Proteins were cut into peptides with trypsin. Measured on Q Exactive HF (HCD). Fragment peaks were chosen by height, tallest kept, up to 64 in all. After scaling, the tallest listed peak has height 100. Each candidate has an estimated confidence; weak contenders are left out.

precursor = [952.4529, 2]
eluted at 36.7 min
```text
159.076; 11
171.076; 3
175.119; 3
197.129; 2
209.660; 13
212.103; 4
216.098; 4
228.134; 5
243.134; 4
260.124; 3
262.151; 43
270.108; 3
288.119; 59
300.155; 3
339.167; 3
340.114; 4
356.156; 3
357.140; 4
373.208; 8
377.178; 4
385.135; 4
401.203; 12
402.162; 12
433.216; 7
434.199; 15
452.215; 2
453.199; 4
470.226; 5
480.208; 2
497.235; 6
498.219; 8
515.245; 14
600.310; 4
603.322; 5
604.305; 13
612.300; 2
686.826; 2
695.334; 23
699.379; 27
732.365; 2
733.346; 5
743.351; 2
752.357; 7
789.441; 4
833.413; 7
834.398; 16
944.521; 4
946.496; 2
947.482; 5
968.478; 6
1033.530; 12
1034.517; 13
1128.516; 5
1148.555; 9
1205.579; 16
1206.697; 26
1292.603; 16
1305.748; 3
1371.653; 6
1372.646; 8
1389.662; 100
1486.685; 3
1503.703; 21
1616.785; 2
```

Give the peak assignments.
- y14, 1389.662
- b3, 288.119
- y2, 262.151
- y14²⁺, 695.334
- y15, 1503.703
- y12, 1205.579
- y13, 1292.603
- y8, 834.398
- y4, 434.199
- b5, 515.245
- y10, 1034.517
- y6, 604.305
- b4, 401.203
- b2, 159.076
- y11, 1148.555
- a4, 373.208
- b5-NH3, 498.219
- y14-NH3, 1372.646
- y15²⁺, 752.357
- b5-H2O, 497.235
- y14-H2O, 1371.653
- int. IN, 228.134
- y7, 733.346
- y9, 947.482
- y3, 377.178
- int. NP, 212.103
- int. EI, 243.134
- int. NPSG, 356.156
- b3-H2O, 270.108
- y1, 175.119
- a3, 260.124
- y15-NH3, 1486.685
- int. GEI, 300.155
- b6, 612.300
- y15-H2O²⁺, 743.351
- y14-NH3²⁺, 686.826
- y16, 1616.785

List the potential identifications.
TGEINPSGNSITEGIGN(deam)SR [near certain]

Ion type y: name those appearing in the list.
y1, y2, y3, y4, y6, y7, y8, y9, y10, y11, y12, y13, y14, y15 and y16.

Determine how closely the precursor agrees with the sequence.
Calculation gives m/z 952.4532, hence an error of -0.3 ppm.

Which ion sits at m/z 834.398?
The ion observed at m/z 834.398 is y8. It represents the last 8 residues (TEGIGNSR), charge 1+.